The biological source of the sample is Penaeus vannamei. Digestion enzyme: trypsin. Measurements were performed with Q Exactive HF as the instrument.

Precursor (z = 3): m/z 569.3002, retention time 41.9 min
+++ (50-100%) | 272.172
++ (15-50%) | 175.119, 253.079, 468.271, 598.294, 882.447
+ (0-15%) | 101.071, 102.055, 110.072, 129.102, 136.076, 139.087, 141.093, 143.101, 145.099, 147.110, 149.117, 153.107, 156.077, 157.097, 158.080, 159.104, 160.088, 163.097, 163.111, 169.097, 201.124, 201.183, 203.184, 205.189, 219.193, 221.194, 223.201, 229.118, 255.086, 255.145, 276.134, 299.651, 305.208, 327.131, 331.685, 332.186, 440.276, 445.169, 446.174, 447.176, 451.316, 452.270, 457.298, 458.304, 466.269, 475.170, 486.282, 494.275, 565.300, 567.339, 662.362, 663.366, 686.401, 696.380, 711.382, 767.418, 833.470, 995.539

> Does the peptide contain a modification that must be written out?
Yes. What should be reported: an iTRAQ 8-plex tag on the N-terminus.

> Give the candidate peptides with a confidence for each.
{"(+304.21)-YVEADLLPNDPR": "strong"}

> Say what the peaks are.
102.055 -> immonium E | 136.076 -> immonium Y | 175.119 -> y1 | 201.124 -> internal-VE-CO | 229.118 -> internal-VE | 255.145 -> y2-NH3 | 272.172 -> y2 | 299.651 -> y5++ | 327.131 -> internal-PND | 440.276 -> a1 | 468.271 -> b1 | 567.339 -> b2 | 598.294 -> y5 | 696.380 -> b3 | 711.382 -> y6 | 767.418 -> b4 | 882.447 -> b5 | 995.539 -> b6

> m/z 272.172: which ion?
At m/z 272.172: y2, corresponding to the last 2 residues (PR), charge 1+.

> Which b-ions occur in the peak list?
b1, b2, b3, b4, b5 and b6.